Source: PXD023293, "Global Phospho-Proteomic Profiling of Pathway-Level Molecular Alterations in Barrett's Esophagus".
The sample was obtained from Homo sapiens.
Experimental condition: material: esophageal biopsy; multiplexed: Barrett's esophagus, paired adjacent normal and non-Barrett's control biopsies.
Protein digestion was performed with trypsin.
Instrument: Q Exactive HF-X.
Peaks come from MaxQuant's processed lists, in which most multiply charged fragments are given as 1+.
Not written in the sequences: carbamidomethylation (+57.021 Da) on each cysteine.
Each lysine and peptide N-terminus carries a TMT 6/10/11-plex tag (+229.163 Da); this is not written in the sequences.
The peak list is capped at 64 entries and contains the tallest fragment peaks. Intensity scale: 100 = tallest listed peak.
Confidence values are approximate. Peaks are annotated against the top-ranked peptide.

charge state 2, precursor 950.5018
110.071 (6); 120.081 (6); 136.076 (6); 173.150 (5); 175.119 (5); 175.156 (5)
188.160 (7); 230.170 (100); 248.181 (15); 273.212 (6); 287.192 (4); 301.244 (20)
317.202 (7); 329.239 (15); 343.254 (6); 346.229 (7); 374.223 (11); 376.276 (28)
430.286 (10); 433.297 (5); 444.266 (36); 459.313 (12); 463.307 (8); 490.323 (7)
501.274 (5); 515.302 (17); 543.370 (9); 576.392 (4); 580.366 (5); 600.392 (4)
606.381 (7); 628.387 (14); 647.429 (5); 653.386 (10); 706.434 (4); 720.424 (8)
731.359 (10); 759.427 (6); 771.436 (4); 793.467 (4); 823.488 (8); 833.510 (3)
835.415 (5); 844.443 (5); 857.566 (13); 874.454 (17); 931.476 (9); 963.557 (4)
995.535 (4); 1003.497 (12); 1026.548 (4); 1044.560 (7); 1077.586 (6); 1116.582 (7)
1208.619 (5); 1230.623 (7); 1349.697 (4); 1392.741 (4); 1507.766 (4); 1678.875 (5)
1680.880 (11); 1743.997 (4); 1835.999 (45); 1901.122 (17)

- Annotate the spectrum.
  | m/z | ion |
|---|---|
| 376.276 | y1+ |
| 1026.548 | y6+ |
| 329.239 | b1+ |
| 444.266 | b2+ |
| 515.302 | b3+ |
| 628.387 | b4+ |
| 759.427 | b5+ |
| 874.454 | b6+ |
| 1003.497 | b7+ |
| 1116.582 | b8+ |
| 1230.623 | b9+ |
| 459.313 | y2-CH4SO+ |
| 606.381 | y3-CH4SO+ |
| 720.424 | y4-CH4SO+ |
| 833.510 | y5-CH4SO+ |
| 1208.619 | y8-CH4SO+ |
| 1392.741 | y10-CH4SO+ |
| 1507.766 | y11-CH4SO+ |
| 301.244 | a1+ |
| 600.392 | a4+ |
| 120.081 | Imm-F |
| 230.170 | whole tag |

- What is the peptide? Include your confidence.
  - VDALMDEINFM[Oxidation]K (almost certain)